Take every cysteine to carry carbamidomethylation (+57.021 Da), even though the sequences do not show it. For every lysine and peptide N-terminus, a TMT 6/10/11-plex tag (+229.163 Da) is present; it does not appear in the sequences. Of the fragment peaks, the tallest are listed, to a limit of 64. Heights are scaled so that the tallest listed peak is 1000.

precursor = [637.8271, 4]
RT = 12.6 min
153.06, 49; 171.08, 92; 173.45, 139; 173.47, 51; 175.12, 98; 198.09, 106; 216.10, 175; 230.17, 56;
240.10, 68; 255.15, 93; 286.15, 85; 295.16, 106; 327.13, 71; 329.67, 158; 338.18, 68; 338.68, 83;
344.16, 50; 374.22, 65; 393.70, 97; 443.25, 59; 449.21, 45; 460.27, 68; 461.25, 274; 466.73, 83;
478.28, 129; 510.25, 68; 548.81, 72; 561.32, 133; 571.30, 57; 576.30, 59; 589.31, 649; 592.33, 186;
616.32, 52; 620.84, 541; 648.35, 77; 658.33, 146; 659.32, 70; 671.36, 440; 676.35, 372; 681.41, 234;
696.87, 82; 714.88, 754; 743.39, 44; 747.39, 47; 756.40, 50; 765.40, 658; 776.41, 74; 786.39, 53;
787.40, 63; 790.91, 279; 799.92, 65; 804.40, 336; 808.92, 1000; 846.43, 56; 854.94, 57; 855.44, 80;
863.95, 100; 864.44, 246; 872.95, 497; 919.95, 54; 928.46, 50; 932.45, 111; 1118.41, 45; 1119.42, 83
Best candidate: GSSQSQQSTSTGSSTARPGLAAPR
Certainty: 99%
Bonds covered: 14 of 23 | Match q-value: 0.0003 | Measured neutral mass: 2547.279 Da | Stretches of unproven order: G1-S2, S14-R17, P18-P23
Annotation:
m/z 175.12: y1
m/z 198.09: int. SQ-H2O
m/z 216.10: int. SQ
m/z 230.17: intact tag
m/z 255.15: y2-NH3
m/z 344.16: int. QSQ
m/z 374.22: b2
m/z 443.25: b3-H2O
m/z 461.25: b3
m/z 548.81: y11++
m/z 561.32: a4
m/z 571.30: b4-H2O
m/z 589.31: b4
m/z 592.33: y12++
m/z 620.84: y13++
m/z 648.35: a5
m/z 658.33: b5-H2O
m/z 659.32: b5-NH3
m/z 671.36: y14++
m/z 676.35: b5
m/z 681.41: y7
m/z 714.88: y15++
m/z 756.40: y16-H2O++
m/z 765.40: y16++
m/z 776.41: a6
m/z 786.39: b6-H2O
m/z 799.92: y17-H2O++
m/z 804.40: b6
m/z 808.92: y17++
m/z 863.95: y18-H2O++
m/z 864.44: y18-NH3++
m/z 872.95: y18++
m/z 928.46: y19-NH3++

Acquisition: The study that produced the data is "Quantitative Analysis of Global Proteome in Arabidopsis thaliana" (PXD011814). Species sampled: Arabidopsis thaliana. Experimental condition: material: seedling. Proteins were cut into peptides with trypsin. For these measurements the instrument was Q Exactive and fragmentation was done by HCD.